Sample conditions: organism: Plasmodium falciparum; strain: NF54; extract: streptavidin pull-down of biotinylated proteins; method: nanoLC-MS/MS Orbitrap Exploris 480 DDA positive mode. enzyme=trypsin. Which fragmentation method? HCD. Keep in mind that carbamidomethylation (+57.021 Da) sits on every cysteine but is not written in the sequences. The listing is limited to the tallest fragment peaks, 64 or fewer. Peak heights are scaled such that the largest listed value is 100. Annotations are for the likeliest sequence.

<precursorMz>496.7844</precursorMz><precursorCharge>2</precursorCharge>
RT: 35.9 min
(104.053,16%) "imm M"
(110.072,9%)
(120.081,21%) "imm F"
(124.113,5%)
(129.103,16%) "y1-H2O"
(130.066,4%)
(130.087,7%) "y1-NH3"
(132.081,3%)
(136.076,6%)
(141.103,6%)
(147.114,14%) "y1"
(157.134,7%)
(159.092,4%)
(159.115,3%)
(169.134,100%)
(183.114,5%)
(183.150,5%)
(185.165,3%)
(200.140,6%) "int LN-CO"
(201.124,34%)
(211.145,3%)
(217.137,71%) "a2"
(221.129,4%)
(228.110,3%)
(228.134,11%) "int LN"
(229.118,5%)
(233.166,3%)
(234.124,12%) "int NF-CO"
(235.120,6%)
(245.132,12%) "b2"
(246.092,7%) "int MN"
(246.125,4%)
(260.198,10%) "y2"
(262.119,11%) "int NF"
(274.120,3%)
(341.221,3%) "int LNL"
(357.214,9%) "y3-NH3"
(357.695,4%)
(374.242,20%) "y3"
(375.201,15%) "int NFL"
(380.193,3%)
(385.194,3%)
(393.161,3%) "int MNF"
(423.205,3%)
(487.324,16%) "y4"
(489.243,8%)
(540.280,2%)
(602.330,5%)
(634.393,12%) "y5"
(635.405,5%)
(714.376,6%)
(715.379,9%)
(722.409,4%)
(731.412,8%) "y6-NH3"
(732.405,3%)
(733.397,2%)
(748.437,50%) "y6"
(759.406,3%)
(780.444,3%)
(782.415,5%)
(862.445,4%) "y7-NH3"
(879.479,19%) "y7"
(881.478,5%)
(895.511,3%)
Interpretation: LMNFLNLK
Confidence in the match: confident
Alternative assignments: none
Mods: none
Mass error: +1.8 ppm
Share of listed intensity explained: 55%
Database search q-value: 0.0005
Stretches of unproven order: none